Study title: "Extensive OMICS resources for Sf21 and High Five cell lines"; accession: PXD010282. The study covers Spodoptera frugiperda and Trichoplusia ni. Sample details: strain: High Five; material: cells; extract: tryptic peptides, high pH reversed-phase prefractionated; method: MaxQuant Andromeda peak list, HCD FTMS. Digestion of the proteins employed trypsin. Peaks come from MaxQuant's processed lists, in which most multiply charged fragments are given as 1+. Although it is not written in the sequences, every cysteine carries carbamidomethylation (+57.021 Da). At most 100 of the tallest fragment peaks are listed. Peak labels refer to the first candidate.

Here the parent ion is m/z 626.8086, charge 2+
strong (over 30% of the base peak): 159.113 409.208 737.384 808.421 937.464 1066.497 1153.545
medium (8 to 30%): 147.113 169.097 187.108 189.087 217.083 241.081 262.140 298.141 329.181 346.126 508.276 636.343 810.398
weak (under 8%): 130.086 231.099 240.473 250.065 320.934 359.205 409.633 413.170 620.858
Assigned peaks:
130.086,y(1)-NH3
147.113,y(1)
159.113,a(2)
169.097,b(2)-H2O
187.108,b(2)
189.087,SE-CO internal
217.083,SE internal
262.140,y(2)
298.141,b(3)-H2O
329.181,TQV internal
346.126,SEE internal
409.208,y(3)
508.276,y(4)
636.343,y(5)
737.384,y(6)
808.421,y(7)
937.464,y(8)
1066.497,y(9)
1153.545,y(10)
Proposed peptides:
* VSEEATQVFDK	0.99
Mods: none
Calculated mass: 1251.5983 Da
Intensity explained: 90%
Cleavages seen: 10 of 10
Protein match: KAT8 regulatory NSL complex subunit 1 (LOC113505753, A0A7E5WU47)
Position in protein: 162-172